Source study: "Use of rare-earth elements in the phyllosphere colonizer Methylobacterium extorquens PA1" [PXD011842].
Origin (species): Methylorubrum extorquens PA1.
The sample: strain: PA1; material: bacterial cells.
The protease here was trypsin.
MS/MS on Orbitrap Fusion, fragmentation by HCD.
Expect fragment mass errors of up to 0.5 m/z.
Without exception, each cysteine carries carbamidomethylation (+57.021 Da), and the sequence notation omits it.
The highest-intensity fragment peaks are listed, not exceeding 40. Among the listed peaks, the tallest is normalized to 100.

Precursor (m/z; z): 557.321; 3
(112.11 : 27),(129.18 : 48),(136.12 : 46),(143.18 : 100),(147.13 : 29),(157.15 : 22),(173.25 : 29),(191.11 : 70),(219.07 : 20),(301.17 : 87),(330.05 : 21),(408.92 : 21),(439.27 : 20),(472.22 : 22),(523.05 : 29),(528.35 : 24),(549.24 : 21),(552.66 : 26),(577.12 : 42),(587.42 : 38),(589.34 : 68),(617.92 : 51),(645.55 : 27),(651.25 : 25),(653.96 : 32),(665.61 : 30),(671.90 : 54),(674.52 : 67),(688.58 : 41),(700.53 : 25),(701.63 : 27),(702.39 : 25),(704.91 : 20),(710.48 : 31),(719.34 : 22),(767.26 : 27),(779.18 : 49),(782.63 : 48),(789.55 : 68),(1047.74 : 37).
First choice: LGLRPGSTVTVEEAIK
Est. probability: 0.90
Other possibilities: n/a
Molecular formula: C73H128N20O24; Monoisotopic mass: 1668.9410 Da; Matched intensity: 30%; Precursor neutral mass: 1668.941 Da; Residues whose order the peaks leave open: G2-T8, E12-I15
Labelled peaks:
mz,ion
147.13,y1 +K
589.34,y5
688.58,y6 +V
789.55,y7 +T
779.18,y15^2
782.63,b8
129.18,y1-18
143.18,a2